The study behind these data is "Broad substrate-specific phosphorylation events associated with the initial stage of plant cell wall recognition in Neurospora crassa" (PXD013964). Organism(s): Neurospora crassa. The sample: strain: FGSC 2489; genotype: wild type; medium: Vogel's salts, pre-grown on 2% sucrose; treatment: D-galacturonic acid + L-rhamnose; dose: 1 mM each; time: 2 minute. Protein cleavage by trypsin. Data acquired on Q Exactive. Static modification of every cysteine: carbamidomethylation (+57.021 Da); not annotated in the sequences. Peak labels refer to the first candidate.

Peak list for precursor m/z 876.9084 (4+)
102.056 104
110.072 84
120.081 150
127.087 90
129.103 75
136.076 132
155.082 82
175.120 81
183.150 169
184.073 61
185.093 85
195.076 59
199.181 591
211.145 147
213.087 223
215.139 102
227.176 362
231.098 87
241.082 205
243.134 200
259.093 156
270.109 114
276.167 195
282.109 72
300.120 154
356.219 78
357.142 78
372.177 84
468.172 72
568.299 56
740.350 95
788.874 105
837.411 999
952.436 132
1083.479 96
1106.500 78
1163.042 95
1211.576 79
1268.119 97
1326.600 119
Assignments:
* 837.411 = y7
* 199.181 = a2
* 227.176 = b2
* 213.087 = int. PD
* 241.082 = int. EE-18
* 243.134 = int. LE
* 276.167 = y2
* 183.150 = int. PL-28
* 259.093 = int. EE
* 300.120 = int. PDS
* 120.081 = Imm-F
* 211.145 = int. PL
* 952.436 = y8
* 136.076 = Imm-Y
* 1326.600 = y11
* 270.109 = int. GPD
* 788.874 = y13(2+)
* 102.056 = Imm-E
* 215.139 = int. LE-28
* 1268.119 = y21(2+)
* 1083.479 = y9
* 1163.042 = y19(2+)
* 127.087 = int. GP-28
* 231.098 = int. ET
* 185.093 = int. SP
* 110.072 = Imm-H
* 372.177 = int. LEE
* 155.082 = int. GP
* 175.120 = y1
* 1211.576 = y10
* 357.142 = int. GPDS
* 356.219 = b3
* 1106.500 = y18(2+)
* 282.109 = int. PDS-18
* 568.299 = int. PLLED
Call: ILEEEGPDSPLLEDLYDHIDKMDPSTFETR (strong)
Modifications: none
Formula: C153H234N36O56S
Calculated monoisotopic mass: 3503.6290 Da
Precursor error: -7.0 ppm
Intensity explained: 94%
Bonds covered: 13 of 29
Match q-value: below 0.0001
Taxon: Neurospora crassa
Measured neutral mass: 3503.604 Da